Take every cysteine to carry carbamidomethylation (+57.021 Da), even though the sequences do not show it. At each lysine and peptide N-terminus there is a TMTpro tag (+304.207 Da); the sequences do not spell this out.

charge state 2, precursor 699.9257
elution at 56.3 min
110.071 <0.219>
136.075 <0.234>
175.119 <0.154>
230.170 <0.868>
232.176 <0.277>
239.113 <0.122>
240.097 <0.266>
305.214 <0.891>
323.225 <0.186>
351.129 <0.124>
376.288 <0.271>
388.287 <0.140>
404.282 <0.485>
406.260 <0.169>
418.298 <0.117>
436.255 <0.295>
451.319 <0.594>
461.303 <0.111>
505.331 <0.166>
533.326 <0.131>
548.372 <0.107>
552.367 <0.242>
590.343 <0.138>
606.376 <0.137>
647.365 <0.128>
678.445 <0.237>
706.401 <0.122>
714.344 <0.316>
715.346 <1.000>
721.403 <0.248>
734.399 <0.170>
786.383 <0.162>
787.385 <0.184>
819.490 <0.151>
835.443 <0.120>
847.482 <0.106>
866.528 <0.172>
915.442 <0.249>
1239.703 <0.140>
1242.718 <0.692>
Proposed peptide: VEGGSLTK
Reliability: 99%
Modifications: only the fixed ones; Theoretical neutral mass: 1397.8375 Da; Share of listed intensity explained: 35%; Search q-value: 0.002; From protein: protein-serine/threonine phosphatase (Ppm1a, Q9EQE3); Residues: 316-323; Observed mass: 1397.837 Da
Marked peaks: y1 = 451.32 | y2 = 552.37 | y6 = 866.53 | b1 = 404.28 | b2 = 533.33 | b3 = 590.34 | b4 = 647.37 | b5 = 734.40 | b6 = 847.48 | a1 = 376.29 | a2 = 505.33 | a5 = 706.40 | a6 = 819.49 | intact tag = 305.21

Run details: Material from Mus musculus was analysed. Digestion: trypsin. Which instrument? Orbitrap Fusion Lumos.